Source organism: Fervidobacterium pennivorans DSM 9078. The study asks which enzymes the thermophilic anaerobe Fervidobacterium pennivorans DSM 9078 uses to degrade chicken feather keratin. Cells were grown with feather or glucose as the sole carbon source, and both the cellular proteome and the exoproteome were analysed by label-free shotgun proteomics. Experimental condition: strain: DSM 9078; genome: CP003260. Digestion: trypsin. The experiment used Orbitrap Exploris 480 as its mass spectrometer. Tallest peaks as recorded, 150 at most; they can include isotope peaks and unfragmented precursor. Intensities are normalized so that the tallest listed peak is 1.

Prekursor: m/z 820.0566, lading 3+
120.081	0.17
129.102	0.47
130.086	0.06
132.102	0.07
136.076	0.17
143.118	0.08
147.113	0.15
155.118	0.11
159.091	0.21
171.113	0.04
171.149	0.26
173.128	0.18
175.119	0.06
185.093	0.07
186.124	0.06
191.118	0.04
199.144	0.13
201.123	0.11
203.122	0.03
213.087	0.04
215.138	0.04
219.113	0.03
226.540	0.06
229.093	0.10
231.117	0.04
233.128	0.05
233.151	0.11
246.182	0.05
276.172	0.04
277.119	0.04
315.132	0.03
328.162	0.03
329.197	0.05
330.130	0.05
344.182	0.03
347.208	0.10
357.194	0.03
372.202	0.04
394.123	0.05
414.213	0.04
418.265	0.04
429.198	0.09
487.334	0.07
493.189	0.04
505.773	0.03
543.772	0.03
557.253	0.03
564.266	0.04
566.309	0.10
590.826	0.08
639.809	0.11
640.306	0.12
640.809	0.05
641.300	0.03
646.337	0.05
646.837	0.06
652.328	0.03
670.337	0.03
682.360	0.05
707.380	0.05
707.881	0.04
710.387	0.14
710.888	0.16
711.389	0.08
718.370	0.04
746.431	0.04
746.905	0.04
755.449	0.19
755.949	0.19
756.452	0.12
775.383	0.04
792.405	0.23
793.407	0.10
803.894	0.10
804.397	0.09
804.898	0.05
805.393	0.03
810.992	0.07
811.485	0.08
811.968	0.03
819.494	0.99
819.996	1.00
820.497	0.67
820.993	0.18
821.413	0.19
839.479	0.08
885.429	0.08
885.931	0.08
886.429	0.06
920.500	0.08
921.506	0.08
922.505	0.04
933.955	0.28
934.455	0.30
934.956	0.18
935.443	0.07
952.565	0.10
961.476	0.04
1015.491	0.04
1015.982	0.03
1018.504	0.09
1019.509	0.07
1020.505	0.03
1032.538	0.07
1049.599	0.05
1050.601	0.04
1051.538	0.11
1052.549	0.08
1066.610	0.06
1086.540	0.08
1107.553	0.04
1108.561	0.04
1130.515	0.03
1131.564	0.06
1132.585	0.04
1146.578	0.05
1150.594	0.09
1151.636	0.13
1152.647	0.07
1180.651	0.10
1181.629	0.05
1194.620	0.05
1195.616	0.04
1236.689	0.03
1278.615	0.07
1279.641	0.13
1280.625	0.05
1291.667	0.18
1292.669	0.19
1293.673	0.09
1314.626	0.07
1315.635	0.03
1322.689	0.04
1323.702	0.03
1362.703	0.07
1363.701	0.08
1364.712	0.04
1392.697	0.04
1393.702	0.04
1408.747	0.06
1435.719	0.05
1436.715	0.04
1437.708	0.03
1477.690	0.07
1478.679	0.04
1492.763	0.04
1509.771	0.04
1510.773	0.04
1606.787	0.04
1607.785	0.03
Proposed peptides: {"VVDDYPYGGGPGMVMKPEPFFR": "99%"}
Modified residues: none | Calculated mass: 2457.1497 Da | Precursor mass error: -0.7 ppm | Intensity explained: 24% | Bond coverage: 12 of 21 | Source protein: tRNA (guanine-N(1)-)-methyltransferase (trmD, H9UBZ3) | Protein positions: 48-69 | Measured neutral mass: 2457.148 Da | Order taken from the database: P11-V14, P17-E18, P19-F21
Assigned peaks: 120.081 -> F immonium; 136.076 -> Y immonium; 171.149 -> a2; 175.119 -> y1; 199.144 -> b2; 330.130 -> internal VDD; 357.194 -> internal MKP; 394.123 -> internal DDY; 429.198 -> b4; 493.189 -> internal VDDY; 566.309 -> y4; 718.370 -> y12^2; 775.383 -> y14^2; 792.405 -> y6; 793.407 -> y6 M+1; 803.894 -> y15^2; 804.397 -> y15^2 M+1; 804.898 -> y15^2 M+2; 805.393 -> y15^2 M+3; 885.429 -> y16^2; 885.931 -> y16^2 M+1; 886.429 -> y16^2 M+2; 920.500 -> y7; 921.506 -> y7 M+1; 922.505 -> y7 M+2; 933.955 -> y17^2; 934.455 -> y17^2 M+1; 934.956 -> y17^2 M+2; 1015.491 -> y18^2; 1051.538 -> y8; 1052.549 -> y8 M+1; 1130.515 -> y20^2; 1435.719 -> y12; 1436.715 -> y12 M+1; 1437.708 -> y12 M+2; 1606.787 -> y15; 1607.785 -> y15 M+1